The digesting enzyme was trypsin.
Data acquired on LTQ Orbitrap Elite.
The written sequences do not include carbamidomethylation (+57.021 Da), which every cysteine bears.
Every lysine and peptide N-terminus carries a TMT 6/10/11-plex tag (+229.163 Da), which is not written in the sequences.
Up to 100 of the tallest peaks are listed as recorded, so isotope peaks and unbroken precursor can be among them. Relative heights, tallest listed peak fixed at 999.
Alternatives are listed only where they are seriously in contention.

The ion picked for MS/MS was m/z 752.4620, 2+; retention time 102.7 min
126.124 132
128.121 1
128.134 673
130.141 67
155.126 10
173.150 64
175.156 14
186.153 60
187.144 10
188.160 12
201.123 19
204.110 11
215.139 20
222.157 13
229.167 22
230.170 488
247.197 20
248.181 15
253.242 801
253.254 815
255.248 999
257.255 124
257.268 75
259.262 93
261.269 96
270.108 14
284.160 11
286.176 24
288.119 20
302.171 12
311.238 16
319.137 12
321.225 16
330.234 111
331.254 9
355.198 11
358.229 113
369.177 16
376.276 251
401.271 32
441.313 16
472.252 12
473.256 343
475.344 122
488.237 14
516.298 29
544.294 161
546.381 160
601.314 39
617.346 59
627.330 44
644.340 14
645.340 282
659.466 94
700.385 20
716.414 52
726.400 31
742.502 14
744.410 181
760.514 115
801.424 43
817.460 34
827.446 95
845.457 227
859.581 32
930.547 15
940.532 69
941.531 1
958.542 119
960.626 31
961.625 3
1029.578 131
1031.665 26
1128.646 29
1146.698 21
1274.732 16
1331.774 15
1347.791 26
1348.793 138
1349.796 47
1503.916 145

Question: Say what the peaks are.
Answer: 126.124 -> tag reporter, 128.134 -> tag reporter, 130.141 -> tag reporter, 230.170 -> cleaved tag, 270.108 -> internal DAT-H2O, 284.160 -> internal TVT-H2O, 286.176 -> internal TLA, 288.119 -> internal DAT, 302.171 -> internal TVT, 330.234 -> a1, 358.229 -> b1, 376.276 -> y1, 473.256 -> b2, 475.344 -> y2, 516.298 -> a3, 544.294 -> b3, 546.381 -> y3, 617.346 -> a4, 627.330 -> b4-H2O, 645.340 -> b4, 659.466 -> y4, 716.414 -> a5, 726.400 -> b5-H2O, 742.502 -> y5-H2O, 744.410 -> b5, 760.514 -> y5, 817.460 -> a6, 827.446 -> b6-H2O, 845.457 -> b6, 859.581 -> y6, 930.547 -> a7, 940.532 -> b7-H2O, 941.531 -> b7-H2O iso1, 958.542 -> b7, 960.626 -> y7, 961.625 -> y7 iso1, 1029.578 -> b8, 1031.665 -> y8, 1128.646 -> b9, 1146.698 -> y9, 1503.916 -> parent

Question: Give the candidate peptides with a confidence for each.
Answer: QDATVTLAVK, high, 99%